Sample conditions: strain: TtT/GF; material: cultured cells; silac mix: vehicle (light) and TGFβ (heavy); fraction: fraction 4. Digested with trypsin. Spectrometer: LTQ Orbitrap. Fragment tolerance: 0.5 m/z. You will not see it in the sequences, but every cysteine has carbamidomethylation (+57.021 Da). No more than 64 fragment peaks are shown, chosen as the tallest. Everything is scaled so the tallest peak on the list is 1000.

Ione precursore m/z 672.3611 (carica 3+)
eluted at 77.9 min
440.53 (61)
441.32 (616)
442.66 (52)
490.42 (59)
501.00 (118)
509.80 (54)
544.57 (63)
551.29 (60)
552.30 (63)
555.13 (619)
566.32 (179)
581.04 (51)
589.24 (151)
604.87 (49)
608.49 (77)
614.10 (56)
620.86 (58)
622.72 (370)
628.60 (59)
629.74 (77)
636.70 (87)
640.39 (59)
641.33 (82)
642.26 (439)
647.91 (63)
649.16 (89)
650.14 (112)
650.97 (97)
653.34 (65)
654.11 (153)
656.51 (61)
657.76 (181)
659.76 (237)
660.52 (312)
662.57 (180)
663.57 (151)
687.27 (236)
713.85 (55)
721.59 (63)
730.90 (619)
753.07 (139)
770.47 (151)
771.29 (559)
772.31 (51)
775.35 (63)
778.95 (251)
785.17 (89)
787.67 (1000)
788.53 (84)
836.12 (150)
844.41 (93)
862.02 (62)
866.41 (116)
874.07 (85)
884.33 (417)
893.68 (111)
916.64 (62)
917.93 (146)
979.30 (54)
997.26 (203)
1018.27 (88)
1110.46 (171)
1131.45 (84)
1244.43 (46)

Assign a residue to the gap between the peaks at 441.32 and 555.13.
The spacing of 113.81 matches asparagine (N), whose residue mass is 114.04.

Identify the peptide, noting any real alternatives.
K(+6.02)DPELWGSVLLESNPYR(+6.02), 99%

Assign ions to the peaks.
787.67 (b14^2), 555.13 (y4), 730.90 (b13^2), 441.32 (y3), 771.29 (y6), 642.26 (y5), 884.33 (y7), 622.72 (b11^2), 778.95 (b14-18^2), 687.27 (b12^2), 566.32 (b10^2), 589.24 (b5), 770.47 (y13^2), 917.93 (b16^2), 866.41 (y7-18), 1131.45 (b10), 775.35 (b6), 620.86 (y11^2), 713.85 (y12^2), 509.80 (b9^2), 442.66 (y7^2), 772.31 (y6 13C)